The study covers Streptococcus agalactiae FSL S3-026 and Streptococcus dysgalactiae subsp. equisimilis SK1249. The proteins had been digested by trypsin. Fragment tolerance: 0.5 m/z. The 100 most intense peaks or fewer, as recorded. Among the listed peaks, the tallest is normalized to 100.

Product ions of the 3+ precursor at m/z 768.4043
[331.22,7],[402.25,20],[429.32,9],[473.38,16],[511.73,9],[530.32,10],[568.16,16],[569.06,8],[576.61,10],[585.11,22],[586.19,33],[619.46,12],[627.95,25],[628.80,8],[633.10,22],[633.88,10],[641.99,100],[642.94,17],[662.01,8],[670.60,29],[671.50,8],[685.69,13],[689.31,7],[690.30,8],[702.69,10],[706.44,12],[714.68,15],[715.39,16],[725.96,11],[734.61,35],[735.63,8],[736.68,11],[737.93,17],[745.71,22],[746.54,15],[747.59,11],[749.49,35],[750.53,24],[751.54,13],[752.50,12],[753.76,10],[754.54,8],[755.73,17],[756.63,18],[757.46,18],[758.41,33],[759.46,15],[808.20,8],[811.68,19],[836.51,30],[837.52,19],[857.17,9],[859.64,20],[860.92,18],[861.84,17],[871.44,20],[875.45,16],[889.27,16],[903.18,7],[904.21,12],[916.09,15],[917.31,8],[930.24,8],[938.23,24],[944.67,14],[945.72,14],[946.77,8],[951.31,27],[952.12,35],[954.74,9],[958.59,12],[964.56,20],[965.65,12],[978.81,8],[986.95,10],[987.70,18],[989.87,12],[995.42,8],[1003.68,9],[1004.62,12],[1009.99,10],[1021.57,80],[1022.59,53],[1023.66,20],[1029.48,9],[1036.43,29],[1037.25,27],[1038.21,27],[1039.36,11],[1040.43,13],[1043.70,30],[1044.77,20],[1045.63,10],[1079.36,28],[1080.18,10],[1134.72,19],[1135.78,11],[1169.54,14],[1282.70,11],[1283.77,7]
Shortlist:
  GEKNPYGEFFIGQSYLAALAK (90%)
Molecular formula: C108H159N25O31
Monoisotopic mass: 2302.1634 Da
Mass error: +12.0 ppm
Share of listed intensity explained: 39%
Bond coverage: 14 of 20
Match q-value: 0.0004
Species: Streptococcus agalactiae
Neutral mass: 2302.191 Da
Order not shown by the fragments: G1-K3, P5-Y6, G7-E8, A20-K21
Fragment matches: 331.22 (y3+), 402.25 (y4+), 429.32 (b4+), 473.38 (y5+), 511.73 (b9++ or y10++), 641.99 (b11++), 670.60 (b12++), 689.31 (b6+), 734.61 (b13++), 749.49 (y7+), 808.20 (y15++), 836.51 (y8+), 837.52 (y8+ 13C), 859.64 (b15++), 875.45 (b8+), 916.09 (b16++), 938.23 (y17++), 964.56 (y9+), 965.65 (y9+ 13C), 986.95 (b18++), 995.42 (y18++), 1021.57 (y10+), 1022.59 (y10+ 13C), 1043.70 (b19++), 1134.72 (y11+), 1135.78 (y11+ 13C), 1169.54 (b10+), 1282.70 (b11+), 1283.77 (b11+ 13C)